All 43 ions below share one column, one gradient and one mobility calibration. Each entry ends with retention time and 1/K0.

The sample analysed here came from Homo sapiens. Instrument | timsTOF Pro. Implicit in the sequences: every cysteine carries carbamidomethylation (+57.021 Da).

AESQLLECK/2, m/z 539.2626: 28.7 min, 1/K0 0.867
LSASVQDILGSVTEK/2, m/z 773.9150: 74.8 min, 1/K0 1.045
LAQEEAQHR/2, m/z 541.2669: 0.1 min, 1/K0 0.862
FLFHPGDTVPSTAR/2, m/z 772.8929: 49.4 min, 1/K0 1.059
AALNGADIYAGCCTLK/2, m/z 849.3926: 54.6 min, 1/K0 1.085
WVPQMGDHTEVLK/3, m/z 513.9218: 48.4 min, 1/K0 0.860
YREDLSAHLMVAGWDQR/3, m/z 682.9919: 57.8 min, 1/K0 0.872
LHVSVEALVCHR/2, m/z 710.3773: 45.5 min, 1/K0 1.045
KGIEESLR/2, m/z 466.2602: 20.8 min, 1/K0 0.845
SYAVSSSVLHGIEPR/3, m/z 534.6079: 51.0 min, 1/K0 0.837
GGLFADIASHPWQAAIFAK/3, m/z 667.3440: 89.0 min, 1/K0 0.940
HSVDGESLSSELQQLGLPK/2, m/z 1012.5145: 72.8 min, 1/K0 1.177
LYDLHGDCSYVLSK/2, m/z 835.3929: 49.9 min, 1/K0 1.092
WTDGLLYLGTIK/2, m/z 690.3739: 81.8 min, 1/K0 0.970
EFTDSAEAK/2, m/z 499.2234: 20.5 min, 1/K0 0.860
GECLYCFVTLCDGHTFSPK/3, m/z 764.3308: 72.3 min, 1/K0 1.005
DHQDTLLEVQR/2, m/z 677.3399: 37.4 min, 1/K0 0.967
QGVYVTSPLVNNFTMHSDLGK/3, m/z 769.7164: 71.5 min, 1/K0 0.985
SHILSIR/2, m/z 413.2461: 25.3 min, 1/K0 0.812
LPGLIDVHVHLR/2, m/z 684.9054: 58.3 min, 1/K0 1.037
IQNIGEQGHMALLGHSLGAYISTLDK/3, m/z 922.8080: 77.3 min, 1/K0 1.079
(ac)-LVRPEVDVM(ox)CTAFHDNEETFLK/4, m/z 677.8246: 54.4 min, 1/K0 0.962
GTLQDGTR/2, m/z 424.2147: 4.1 min, 1/K0 0.768
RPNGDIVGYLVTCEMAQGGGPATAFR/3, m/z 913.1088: 82.0 min, 1/K0 1.015
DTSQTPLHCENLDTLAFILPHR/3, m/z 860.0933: 81.7 min, 1/K0 1.076
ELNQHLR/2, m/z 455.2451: 12.7 min, 1/K0 0.814
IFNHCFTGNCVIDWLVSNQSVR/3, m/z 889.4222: 88.0 min, 1/K0 0.967
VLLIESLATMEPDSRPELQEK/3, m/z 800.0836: 79.1 min, 1/K0 0.967
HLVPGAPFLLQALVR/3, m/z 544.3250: 89.2 min, 1/K0 0.894
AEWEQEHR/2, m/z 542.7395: 14.5 min, 1/K0 0.855
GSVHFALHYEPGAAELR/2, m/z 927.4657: 49.8 min, 1/K0 1.169
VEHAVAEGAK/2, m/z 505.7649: 0.8 min, 1/K0 0.853
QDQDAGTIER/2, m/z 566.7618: 17.7 min, 1/K0 0.872
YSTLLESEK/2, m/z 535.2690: 34.9 min, 1/K0 0.872
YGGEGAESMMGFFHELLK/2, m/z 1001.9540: 94.5 min, 1/K0 1.157
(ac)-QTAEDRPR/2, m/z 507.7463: 9.1 min, 1/K0 0.867
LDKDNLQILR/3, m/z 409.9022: 43.5 min, 1/K0 0.778
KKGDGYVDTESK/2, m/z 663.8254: 0.8 min, 1/K0 0.920
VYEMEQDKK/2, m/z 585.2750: 14.5 min, 1/K0 0.905
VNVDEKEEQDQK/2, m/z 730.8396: 15.5 min, 1/K0 1.010
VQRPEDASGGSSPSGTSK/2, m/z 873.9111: 16.1 min, 1/K0 1.052
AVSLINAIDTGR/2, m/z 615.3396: 59.5 min, 1/K0 0.934
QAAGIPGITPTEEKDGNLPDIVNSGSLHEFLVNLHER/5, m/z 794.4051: 87.4 min, 1/K0 1.052